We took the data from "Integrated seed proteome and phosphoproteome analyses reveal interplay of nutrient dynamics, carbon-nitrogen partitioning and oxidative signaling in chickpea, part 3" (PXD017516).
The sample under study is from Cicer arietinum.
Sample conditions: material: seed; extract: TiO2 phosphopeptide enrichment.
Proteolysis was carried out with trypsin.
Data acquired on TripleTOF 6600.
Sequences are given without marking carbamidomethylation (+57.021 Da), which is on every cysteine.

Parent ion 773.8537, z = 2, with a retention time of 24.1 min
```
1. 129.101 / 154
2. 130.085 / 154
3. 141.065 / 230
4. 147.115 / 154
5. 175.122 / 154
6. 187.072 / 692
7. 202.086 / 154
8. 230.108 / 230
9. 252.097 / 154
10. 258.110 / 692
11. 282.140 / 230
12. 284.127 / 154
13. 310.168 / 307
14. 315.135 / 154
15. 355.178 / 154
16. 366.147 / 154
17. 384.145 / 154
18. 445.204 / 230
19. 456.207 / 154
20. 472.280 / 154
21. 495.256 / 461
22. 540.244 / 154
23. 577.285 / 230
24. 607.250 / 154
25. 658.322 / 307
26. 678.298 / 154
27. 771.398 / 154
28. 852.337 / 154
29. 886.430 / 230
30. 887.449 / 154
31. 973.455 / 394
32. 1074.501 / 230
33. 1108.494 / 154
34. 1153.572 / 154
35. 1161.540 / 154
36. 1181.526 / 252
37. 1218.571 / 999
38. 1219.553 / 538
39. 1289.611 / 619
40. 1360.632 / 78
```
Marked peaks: 147.115 y1 +K, 495.256 y4 +NAY, 658.322 y5 +Y, 771.398 y6 +L, 886.430 y7 +D, 973.455 y8 +S, 1074.501 y9 +T, 1161.540 y10 +S, 1218.571 y11 +G, 1289.611 y12 +A, 1360.632 y13 +A, 187.072 b2 +AD, 258.110 b3 +A, 129.101 y1-H2O, 130.085 y1-NH3
Assignment: ADAAGSTSDLYNAYK
P(correct): 99%
Mods: none
Mass error: -1.2 ppm
Explained intensity: 53%
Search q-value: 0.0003
Measured neutral mass: 1545.693 Da
Residues whose order the peaks leave open: A1-D2, N12-Y14